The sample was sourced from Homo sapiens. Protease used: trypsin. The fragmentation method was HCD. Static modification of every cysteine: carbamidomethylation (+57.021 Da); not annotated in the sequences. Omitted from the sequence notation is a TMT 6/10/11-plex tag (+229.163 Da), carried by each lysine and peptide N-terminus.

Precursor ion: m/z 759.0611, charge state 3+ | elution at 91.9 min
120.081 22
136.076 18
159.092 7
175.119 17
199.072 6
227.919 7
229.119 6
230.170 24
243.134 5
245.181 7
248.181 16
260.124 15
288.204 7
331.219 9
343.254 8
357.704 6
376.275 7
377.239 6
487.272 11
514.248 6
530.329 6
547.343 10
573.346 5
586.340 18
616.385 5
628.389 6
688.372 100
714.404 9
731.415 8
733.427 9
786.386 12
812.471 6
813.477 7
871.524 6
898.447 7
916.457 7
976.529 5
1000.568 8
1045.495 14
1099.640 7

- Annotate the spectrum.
  175.119 → y1
230.170 → whole tag
288.204 → y2
487.272 → b3
530.329 → y4
586.340 → b4
714.404 → b5
871.524 → y7
898.447 → b7-H2O
916.457 → b7
1000.568 → y8
1045.495 → b8
1099.640 → y9

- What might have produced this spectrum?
  ADAVQDSEMVELVELEIR (secure, 99%)

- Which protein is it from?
  Elongation factor Tu, mitochondrial (TUFM, P49411), residues 186 to 203.